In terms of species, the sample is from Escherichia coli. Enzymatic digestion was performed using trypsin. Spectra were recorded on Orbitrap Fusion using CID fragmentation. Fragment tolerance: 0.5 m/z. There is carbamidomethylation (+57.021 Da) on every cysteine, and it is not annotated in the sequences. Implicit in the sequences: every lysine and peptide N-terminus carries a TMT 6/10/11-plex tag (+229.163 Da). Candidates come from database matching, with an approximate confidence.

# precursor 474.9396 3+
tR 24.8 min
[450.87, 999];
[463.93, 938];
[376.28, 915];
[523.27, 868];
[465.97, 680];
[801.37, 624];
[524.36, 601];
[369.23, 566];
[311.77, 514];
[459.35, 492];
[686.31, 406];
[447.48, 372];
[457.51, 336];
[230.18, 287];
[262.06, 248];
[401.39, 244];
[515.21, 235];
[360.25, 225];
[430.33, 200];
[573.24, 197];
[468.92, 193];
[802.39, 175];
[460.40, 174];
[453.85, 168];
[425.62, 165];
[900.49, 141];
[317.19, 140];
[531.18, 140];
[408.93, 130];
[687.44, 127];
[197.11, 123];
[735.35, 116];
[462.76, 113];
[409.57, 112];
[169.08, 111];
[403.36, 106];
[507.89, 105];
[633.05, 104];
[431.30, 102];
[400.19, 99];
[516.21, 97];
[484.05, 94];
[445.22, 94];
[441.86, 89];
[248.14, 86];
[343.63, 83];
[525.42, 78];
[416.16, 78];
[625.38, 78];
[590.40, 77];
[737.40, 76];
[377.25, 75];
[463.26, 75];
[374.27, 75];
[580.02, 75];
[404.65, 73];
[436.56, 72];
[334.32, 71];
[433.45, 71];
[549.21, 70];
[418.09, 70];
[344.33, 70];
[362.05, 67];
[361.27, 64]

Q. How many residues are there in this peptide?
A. 8 residues.

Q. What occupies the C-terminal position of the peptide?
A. K = lysine.

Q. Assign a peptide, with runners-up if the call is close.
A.
* DDIIDVM(+15.99)K	99%

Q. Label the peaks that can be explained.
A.
311.77  y3²⁺
317.19  a1
343.63  b4²⁺
369.23  y4²⁺
376.28  y1
377.25  y1 isotope
401.39  b5²⁺
425.62  y5²⁺
441.86  b6-H2O²⁺
450.87  b6²⁺
468.92  parent-H2O³⁺
515.21  b7-H2O²⁺
523.27  y2
573.24  b3
686.31  b4
687.44  b4 isotope
737.40  y4
801.37  b5
802.39  b5 isotope
900.49  b6